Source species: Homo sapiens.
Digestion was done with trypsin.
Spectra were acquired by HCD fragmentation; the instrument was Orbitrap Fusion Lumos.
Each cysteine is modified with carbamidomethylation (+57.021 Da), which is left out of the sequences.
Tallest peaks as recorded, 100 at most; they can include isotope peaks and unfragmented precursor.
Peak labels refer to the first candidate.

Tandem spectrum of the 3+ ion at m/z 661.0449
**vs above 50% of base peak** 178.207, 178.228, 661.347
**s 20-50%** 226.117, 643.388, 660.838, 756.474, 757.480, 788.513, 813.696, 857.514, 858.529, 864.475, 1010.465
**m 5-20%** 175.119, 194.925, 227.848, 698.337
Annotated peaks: y(1) +R = 175.119 | y(6) = 643.388 | y(7) +I = 756.474 | y(8) +T = 857.514 | b(7) = 698.337 | y(7)+i = 757.480
Matches:
  TPQGLSNLAK[+114.0429]TIGQVLAR: probable, 90%
Mass error: +0.6 ppm | Explained intensity: 29% | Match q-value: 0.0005 | Source protein: EKC/KEOPS complex subunit TP53RK (TP53RK, Q96S44) | Neutral mass: 1980.113 Da | Order not shown by the fragments: T1-N7, L8-K10, G13-A17